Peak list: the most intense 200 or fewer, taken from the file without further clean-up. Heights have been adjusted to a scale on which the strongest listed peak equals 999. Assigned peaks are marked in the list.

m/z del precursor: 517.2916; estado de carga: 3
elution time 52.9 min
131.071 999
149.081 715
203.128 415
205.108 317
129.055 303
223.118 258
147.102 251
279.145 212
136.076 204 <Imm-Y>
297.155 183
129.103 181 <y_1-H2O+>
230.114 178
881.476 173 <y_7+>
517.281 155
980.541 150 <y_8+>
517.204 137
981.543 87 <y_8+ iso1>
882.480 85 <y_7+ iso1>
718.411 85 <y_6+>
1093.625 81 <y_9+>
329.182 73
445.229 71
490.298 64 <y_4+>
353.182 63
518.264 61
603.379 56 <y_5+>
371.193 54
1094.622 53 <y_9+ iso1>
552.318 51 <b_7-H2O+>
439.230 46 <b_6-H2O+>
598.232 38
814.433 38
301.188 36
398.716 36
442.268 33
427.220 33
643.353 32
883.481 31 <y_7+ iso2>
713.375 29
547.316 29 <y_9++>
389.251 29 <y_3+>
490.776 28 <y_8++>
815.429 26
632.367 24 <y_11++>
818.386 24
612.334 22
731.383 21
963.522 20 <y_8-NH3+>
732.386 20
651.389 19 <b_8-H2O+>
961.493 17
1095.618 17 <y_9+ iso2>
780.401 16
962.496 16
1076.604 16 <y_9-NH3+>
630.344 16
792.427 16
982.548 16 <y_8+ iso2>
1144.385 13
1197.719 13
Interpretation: GASAAVIVYDITNKK (99%)
Modifications: none | Explained intensity: 24% | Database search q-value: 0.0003 | Protein match: Ras-related protein Rab-5C (PF3D7_0106800, Q8I274) | Location: 99-113 | Precursor neutral mass: 1548.853 Da | Order not fixed by the main ion series: G1-A4, A5-V6, N13-K15

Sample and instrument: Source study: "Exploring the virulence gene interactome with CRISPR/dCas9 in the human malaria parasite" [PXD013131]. Source species: Plasmodium falciparum 3D7. The study identifies proteins associated with var virulence gene regulatory elements in Plasmodium falciparum by targeting a tagged, catalytically inactive Cas9 to var promoters or introns, cross-linking, and immunoprecipitating chromatin for label-free proteomics. A non-targeted dCas9 strain served as background control, with replicate immunoprecipitations per strain. Formaldehyde cross-linked ring-stage parasites, nuclear chromatin sonicated, anti-HA immunoprecipitation of dCas9-3HA, on-bead trypsin/LysC digestion, C18 StageTip desalting; nanoLC-MS/MS data-dependent label-free on Q Exactive HF-X. Recorded for this sample: strain: 3D7. Protease for the digest: trypsin. Instrument = Q Exactive HF-X; fragmentation = HCD.